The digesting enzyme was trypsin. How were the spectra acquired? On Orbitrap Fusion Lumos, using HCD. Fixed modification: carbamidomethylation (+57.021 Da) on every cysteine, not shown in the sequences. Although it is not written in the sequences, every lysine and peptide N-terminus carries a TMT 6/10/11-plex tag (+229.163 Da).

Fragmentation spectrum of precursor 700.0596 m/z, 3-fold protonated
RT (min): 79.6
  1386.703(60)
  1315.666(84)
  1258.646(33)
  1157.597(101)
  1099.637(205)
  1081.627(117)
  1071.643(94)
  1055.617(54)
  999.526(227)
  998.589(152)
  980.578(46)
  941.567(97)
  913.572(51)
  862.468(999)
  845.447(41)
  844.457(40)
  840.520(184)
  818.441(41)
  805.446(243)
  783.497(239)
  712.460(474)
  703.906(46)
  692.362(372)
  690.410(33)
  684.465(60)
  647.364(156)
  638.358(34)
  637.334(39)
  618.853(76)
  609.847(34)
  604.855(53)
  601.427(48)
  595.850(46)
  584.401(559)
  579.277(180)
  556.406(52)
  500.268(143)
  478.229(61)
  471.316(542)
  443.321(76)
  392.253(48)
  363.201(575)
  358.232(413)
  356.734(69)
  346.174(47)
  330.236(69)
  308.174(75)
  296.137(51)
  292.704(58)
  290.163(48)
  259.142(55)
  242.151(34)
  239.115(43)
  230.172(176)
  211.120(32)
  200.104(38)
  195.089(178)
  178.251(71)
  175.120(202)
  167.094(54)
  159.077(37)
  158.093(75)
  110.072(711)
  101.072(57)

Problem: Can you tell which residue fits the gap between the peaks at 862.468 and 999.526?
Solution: They sit 137.058 apart, and that matches histidine (H) (residue mass 137.059).

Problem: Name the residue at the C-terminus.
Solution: R, arginine.

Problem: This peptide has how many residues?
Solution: 18 residues in total.

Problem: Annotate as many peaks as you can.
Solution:
Q immonium	101.072
H immonium	110.072
y1-17	158.093
GT internal	159.077
HG-28 internal	167.094
y1	175.120
HG internal	195.089
QA internal	200.104
TH-28 internal	211.120
intact tag	230.172
TH internal	239.115
LQ internal	242.151
y2-17	259.142
GTH internal	296.137
HGI internal	308.174
a1	330.236
y3-17	346.174
b1	358.232
y3	363.201
a2	443.321
b2	471.316
y4	478.229
y9^2+	500.268
a3	556.406
y5	579.277
b3	584.401
b10-18^2+	609.847
b10^2+	618.853
b11-18^2+	638.358
b11^2+	647.364
a4	684.465
y6	692.362
b12^2+	703.906
b4	712.460
b5	783.497
y7	805.446
b6	840.520
y8-18	844.457
y8-17	845.447
y8	862.468
a7	913.572
b7	941.567
b8-18	980.578
b8	998.589
y9	999.526
a9	1071.643
b9-18	1081.627
b9	1099.637
y11	1157.597
y12	1258.646
y13	1315.666
y14	1386.703

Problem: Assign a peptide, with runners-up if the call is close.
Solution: QLLQAGTGTHGILTDSTR
ID confidence: confident

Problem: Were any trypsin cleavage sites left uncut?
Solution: No missed cleavages.

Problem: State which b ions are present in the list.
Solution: b1, b2, b3, b4, b5, b6, b7, b8, b9, b10, b11 and b12.

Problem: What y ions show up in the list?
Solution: y1, y3, y4, y5, y6, y7, y8, y9, y11, y12, y13 and y14.

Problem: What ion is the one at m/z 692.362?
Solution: For m/z 692.362, the assignment is y6: the last 6 residues (LTDSTR), charge 1+.